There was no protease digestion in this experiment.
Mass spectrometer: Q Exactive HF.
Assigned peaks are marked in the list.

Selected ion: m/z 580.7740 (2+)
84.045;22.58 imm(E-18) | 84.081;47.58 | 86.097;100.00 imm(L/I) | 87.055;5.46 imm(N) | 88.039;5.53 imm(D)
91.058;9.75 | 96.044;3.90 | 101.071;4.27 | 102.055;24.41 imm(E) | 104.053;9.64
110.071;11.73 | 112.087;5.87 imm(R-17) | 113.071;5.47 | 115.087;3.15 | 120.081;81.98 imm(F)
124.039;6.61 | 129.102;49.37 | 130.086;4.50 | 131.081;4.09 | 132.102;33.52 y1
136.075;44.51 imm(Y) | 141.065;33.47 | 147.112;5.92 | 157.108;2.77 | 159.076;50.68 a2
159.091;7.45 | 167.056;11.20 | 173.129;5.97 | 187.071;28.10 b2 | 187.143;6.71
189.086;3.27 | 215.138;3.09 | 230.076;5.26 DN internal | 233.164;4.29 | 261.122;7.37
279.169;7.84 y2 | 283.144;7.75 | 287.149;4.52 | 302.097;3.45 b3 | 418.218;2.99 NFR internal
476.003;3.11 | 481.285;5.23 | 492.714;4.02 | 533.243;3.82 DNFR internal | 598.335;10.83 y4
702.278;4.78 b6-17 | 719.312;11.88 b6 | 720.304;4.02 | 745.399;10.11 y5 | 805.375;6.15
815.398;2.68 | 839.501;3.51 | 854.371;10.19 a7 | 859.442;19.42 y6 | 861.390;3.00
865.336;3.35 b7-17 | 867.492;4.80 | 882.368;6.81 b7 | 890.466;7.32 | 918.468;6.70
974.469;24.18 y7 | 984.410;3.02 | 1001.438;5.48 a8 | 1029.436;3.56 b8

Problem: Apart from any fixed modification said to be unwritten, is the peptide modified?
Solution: No modification to report.

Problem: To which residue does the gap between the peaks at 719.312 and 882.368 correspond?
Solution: Gap of 163.056 observed, consistent with residue mass 163.063 for tyrosine (Y).

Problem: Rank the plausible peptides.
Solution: GEDNFRYFL
Match confidence: 99%

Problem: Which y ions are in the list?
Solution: y1, y2, y4, y5, y6 and y7.

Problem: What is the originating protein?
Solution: Leucine-rich repeat-containing protein 14 (LRRC14, Q15048), residues 269 to 277.

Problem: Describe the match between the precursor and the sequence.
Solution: The mass error is +3.1 ppm, as the calculated m/z is 580.7722.

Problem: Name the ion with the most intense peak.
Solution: m/z 86.097, ion imm(L/I), the immonium ion of leucine or isoleucine.